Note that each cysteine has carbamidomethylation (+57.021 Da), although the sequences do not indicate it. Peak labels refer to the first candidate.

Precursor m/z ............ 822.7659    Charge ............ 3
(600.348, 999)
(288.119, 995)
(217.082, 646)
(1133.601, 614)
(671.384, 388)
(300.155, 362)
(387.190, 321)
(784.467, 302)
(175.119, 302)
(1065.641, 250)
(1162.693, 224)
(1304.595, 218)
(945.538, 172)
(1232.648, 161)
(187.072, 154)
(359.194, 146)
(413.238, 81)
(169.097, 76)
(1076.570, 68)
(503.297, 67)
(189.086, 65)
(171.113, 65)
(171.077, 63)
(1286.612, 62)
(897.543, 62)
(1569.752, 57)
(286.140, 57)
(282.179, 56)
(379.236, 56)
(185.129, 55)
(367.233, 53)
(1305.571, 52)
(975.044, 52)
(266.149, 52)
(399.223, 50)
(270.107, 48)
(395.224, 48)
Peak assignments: 175.119: y1 +R, 503.297: y5, 600.348: y6 +P, 671.384: y7 +A, 784.467: y8 +L, 897.543: y9 +L, 1065.641: y11 +PA, 1162.693: y12 +P, 975.044: y18^2, 217.082: b2 +TD, 288.119: b3 +A, 387.190: b4 +V, 1304.595: b11, 1569.752: b14 +PPA, 270.107: b3-H2O, 189.086: a2, 359.194: a4, 169.097: int PA, 171.113: int AV, 185.129: int AL, 266.149: int PPA, 282.179: int PAL, 286.140: int DAV, 379.236: int PPAL
Top candidate: TDAVMWDIDRTPPALLAPGATVR
Chance of being right: 99%
Modifications: none | Chemical formula: C109H176N30O33S | Error: +0.9 ppm | Matched intensity: 74% | Precursor neutral mass: 2465.276 Da
Likely also present: EGLLVGMSSGAAVAAALK, 2+, precursor 822.96. Ions: 187.072: b2, 300.155: b3, 413.238: b4, 945.538: y11, 1133.601: y13

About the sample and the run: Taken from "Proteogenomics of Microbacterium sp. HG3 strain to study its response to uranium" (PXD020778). Biological source: Microbacterium sp. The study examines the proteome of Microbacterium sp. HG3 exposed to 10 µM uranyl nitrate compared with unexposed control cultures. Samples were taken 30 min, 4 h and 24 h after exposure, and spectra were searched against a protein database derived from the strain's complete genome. Sample details: strain: HG3. Digested with trypsin. MS used: Q Exactive HF.